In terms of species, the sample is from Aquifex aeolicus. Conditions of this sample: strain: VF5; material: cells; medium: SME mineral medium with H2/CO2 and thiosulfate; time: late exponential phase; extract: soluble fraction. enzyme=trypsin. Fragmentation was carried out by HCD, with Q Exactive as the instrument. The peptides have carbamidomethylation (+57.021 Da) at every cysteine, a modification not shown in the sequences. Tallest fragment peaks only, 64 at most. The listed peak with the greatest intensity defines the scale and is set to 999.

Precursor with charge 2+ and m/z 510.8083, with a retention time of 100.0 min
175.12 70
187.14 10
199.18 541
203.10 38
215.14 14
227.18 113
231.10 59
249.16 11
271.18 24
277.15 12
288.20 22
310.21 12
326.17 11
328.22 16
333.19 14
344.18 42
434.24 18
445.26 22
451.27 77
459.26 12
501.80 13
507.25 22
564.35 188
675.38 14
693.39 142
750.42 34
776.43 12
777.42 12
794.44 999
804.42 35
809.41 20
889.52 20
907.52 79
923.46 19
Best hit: LITELYIR
Reliability: almost certain
Not ruled out: none
Modifications: none
Monoisotopic mass: 1019.6015 Da
Precursor error: +0.5 ppm
Intensity explained: 95%
Cleavages seen: 7 of 7
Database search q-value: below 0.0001
Observed mass: 1019.602 Da
Annotated peaks: y1+ (175.12) | internal-IT-CO (187.14) | a2+ (199.18) | internal-TE-CO (203.10) | internal-IT (215.14) | b2+ (227.18) | internal-TE (231.10) | internal-LY-CO (249.16) | y2-NH3+ (271.18) | internal-LY (277.15) | y2+ (288.20) | b3-H2O+ (310.21) | internal-ITE-H2O (326.17) | b3+ (328.22) | internal-ITE (344.18) | y3-NH3+ (434.24) | y7-H2O++ (445.26) | y3+ (451.27) | precursor-H2O++ (501.80) | internal-TELY (507.25) | y4+ (564.35) | y5-H2O+ (675.38) | y5+ (693.39) | y6-H2O+ (776.43) | y6-NH3+ (777.42) | y6+ (794.44) | y7-H2O+ (889.52) | y7+ (907.52)